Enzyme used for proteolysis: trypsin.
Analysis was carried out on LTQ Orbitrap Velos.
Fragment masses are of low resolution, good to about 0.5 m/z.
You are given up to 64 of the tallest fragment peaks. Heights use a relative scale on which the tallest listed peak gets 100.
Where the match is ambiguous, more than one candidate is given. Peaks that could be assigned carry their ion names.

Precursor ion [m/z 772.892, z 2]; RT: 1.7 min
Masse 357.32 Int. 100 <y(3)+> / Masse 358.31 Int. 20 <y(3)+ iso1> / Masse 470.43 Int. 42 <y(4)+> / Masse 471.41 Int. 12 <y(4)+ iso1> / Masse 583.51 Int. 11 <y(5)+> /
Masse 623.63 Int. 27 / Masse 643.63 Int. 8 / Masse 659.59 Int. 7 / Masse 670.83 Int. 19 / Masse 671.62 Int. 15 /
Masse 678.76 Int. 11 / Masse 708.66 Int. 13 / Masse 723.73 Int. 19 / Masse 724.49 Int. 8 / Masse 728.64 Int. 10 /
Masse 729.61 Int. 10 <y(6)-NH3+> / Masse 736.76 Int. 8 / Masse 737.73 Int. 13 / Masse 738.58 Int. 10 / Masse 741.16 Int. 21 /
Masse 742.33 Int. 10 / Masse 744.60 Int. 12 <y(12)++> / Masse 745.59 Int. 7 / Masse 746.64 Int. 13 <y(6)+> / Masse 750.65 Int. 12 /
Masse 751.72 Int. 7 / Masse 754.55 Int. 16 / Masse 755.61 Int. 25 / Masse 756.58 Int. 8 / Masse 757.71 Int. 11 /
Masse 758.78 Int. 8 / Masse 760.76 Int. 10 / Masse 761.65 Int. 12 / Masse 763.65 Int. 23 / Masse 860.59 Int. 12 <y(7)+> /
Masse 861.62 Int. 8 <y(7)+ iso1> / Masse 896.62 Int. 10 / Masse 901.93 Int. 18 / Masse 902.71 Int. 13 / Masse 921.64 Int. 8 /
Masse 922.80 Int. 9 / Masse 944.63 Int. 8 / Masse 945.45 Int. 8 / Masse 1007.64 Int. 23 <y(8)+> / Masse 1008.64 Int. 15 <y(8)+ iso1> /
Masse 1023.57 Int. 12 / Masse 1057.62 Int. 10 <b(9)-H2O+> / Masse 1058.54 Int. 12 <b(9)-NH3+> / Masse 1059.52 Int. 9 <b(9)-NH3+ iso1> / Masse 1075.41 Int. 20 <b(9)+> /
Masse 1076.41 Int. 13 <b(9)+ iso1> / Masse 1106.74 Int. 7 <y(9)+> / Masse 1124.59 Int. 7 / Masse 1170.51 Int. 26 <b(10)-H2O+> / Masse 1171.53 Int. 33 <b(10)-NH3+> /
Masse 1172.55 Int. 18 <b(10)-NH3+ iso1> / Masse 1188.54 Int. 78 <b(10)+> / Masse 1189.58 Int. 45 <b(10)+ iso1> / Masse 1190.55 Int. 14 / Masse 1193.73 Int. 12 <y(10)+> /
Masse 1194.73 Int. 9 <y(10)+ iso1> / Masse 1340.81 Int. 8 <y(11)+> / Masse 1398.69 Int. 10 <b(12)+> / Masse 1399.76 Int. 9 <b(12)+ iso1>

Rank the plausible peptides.
1. GM[+15.9949]FSVM[+15.9949]NYLLPLK - 0.99

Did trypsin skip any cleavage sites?
Zero missed sites.

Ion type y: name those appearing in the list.
y3, y4, y5, y6, y7, y8, y9, y10, y11 and y12.